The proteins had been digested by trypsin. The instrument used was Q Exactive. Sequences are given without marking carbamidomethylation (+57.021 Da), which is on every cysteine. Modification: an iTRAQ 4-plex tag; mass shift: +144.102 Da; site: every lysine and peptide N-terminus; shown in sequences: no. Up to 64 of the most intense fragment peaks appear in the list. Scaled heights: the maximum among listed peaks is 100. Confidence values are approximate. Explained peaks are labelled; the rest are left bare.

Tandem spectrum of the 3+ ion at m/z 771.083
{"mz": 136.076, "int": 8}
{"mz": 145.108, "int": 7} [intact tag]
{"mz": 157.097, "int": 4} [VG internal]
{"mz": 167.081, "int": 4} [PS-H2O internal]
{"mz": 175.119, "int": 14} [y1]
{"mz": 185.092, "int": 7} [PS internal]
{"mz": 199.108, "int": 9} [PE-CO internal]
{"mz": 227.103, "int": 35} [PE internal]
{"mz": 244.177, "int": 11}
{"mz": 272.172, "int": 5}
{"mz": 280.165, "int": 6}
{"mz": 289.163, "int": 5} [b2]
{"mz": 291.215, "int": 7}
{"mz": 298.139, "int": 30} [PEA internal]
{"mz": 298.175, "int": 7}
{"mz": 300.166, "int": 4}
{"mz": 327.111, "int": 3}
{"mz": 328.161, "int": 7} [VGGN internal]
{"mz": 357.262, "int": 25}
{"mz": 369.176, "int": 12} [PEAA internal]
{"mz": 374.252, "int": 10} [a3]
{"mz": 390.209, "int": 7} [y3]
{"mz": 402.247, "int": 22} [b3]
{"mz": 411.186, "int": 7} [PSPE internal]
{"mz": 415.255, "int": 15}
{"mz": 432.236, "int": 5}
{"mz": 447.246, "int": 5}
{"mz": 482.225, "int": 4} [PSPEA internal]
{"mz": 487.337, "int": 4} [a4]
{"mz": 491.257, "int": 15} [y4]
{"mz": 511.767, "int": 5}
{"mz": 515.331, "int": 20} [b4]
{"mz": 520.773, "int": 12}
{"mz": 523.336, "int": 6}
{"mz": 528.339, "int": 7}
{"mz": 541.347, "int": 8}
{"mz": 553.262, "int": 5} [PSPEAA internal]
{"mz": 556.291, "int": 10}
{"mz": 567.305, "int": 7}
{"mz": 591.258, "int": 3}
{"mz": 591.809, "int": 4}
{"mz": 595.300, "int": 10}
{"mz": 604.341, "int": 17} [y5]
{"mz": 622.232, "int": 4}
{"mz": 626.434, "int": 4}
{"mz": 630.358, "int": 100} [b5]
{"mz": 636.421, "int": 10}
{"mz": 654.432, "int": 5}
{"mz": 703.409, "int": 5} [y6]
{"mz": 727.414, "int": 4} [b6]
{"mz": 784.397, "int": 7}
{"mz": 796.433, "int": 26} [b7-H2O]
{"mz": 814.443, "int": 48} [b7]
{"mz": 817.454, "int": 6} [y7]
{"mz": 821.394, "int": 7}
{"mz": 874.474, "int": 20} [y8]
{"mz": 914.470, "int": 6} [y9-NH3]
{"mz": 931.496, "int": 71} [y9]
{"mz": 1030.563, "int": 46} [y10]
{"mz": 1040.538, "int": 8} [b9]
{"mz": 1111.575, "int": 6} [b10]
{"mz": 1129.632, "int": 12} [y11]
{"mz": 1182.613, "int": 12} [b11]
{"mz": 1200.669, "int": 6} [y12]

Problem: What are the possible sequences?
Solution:
* GSILDPSPEAAVVGGNVLTSQR: near certain

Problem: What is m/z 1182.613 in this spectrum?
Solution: That's b11 at m/z 1182.613, in other words the first 11 residues (GSILDPSPEAA), charge 1+.

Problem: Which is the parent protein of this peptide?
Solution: 5-oxoprolinase (Oplah, Q8K010), residues 1064 to 1085.

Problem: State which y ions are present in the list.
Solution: y1, y3, y4, y5, y6, y7, y8, y9, y10, y11 and y12.